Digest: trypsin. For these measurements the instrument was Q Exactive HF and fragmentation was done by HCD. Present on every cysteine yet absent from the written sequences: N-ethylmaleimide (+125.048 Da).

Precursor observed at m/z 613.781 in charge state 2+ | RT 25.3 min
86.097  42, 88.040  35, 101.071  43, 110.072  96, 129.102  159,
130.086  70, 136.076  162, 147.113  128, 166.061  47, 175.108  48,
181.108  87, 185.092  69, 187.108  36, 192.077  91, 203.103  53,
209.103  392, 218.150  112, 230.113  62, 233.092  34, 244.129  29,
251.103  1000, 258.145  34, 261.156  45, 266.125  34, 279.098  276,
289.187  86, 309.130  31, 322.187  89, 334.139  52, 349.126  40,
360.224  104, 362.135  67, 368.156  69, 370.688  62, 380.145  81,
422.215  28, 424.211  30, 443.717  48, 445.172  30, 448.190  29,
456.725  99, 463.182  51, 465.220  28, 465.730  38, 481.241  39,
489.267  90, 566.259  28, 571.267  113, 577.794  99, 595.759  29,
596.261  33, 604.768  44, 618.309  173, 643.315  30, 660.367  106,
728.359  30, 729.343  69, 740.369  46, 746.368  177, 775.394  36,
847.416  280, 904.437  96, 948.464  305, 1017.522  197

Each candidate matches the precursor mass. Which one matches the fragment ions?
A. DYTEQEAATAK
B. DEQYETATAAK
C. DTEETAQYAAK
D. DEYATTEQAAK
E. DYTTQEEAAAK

The answer is E, DYTTQEEAAAK. Matches (b and y ions) = 7 for A, 3 for B, 3 for C, 3 for D and 12 for E.

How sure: 99%
Annotated peaks: {"147.113": "y1", "218.150": "y2", "289.187": "y3", "360.224": "y4", "489.267": "y5", "618.309": "y6", "746.368": "y7", "847.416": "y8", "424.211": "y8++", "948.464": "y9", "279.098": "b2", "380.145": "b3", "129.102": "y1-H2O", "130.086": "y1-NH3", "728.359": "y7-H2O", "729.343": "y7-NH3", "465.730": "y9-H2O++", "362.135": "b3-H2O", "463.182": "b4-H2O", "88.040": "a1", "251.103": "a2", "175.108": "internal-TT-CO", "185.092": "internal-TT-H2O", "203.103": "internal-TT", "230.113": "internal-TQ", "101.071": "imm. Q", "136.076": "imm. Y"}